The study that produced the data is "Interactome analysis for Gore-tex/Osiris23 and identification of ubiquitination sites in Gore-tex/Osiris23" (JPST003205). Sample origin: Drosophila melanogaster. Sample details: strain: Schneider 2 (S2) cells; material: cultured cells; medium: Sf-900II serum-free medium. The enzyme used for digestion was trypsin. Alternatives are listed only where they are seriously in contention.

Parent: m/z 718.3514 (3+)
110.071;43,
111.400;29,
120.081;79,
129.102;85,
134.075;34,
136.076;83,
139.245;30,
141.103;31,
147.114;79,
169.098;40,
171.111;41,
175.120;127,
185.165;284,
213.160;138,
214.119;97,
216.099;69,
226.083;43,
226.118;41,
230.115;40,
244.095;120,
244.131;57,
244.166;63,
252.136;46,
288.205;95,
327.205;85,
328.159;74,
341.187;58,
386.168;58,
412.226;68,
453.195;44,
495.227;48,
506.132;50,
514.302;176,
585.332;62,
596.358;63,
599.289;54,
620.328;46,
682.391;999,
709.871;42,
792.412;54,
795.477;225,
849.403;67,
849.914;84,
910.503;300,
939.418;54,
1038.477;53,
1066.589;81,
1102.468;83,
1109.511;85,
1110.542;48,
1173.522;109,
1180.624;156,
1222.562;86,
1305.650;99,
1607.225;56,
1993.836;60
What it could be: {"VINEPTAAALAYGM(ox)DKTEDK": "90%"}
Precursor mass error: -1.6 ppm
Share of listed intensity explained: 26%
From protein: Heat shock 70 kDa protein cognate 5 (Hsc70-5, P29845)
Taxon: Drosophila melanogaster
Measured neutral mass: 2152.032 Da
Order not fixed by the main ion series: V1-I2, P5-L10, G13-D15, K16-D19
Peak assignments: 147.11 -> y1 +K, 620.33 -> y5, 939.42 -> y8 +GM(ox)D, 1102.47 -> y9 +Y, 1173.52 -> y10 +A, 849.40 -> y16(2+), 213.16 -> b2 +VI, 327.21 -> b3 +N, 129.10 -> y1-H2O, 244.13 -> y2-H2O, 1038.48 -> y9-CH4SO, 1109.51 -> y10-CH4SO, 185.17 -> a2, 214.12 -> int(AAA), 136.08 -> imm(Y)